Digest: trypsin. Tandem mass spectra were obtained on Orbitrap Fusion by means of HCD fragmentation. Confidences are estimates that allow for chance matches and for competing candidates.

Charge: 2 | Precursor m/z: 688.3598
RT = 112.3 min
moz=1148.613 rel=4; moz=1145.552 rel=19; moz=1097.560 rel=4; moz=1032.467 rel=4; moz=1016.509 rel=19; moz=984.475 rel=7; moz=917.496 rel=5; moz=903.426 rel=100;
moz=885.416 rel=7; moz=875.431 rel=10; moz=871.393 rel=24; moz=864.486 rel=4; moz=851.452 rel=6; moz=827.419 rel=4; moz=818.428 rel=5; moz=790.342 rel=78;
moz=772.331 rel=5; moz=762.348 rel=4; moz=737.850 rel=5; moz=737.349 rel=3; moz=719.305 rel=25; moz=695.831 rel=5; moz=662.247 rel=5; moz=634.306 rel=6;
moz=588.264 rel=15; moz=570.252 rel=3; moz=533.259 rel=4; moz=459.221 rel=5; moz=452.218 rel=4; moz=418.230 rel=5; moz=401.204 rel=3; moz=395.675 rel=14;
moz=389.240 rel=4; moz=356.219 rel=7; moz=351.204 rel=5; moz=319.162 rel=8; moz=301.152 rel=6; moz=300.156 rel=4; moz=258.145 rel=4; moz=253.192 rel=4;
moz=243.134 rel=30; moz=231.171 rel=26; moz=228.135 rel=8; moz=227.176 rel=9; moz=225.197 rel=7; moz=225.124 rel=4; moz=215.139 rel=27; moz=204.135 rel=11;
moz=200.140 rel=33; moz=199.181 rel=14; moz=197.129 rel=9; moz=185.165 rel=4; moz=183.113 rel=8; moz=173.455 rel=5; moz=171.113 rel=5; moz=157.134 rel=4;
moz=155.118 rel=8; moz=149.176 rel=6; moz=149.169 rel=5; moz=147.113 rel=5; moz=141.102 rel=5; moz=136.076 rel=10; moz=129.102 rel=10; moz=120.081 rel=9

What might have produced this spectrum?
#1 KGDSAEMAIIELV | high, 99%

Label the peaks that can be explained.
199.181 = int. II-CO, 215.139 = int. IE-CO, 225.124 = int. IE-H2O, 227.176 = int. II, 231.171 = y2, 243.134 = int. IE, 301.152 = b3, 356.219 = int. IIE, 395.675 = b8++, 452.218 = b9++, 459.221 = b5, 570.252 = b6-H2O, 588.264 = b6, 719.305 = b7, 762.348 = a8, 772.331 = b8-H2O, 790.342 = b8, 875.431 = a9, 885.416 = b9-H2O, 903.426 = b9, 917.496 = y8, 1016.509 = b10, 1145.552 = b11

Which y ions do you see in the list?
y2 and y8.

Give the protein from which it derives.
Large ribosomal subunit protein bL17 (rplQ, Q8RE45), residues 104 to 116.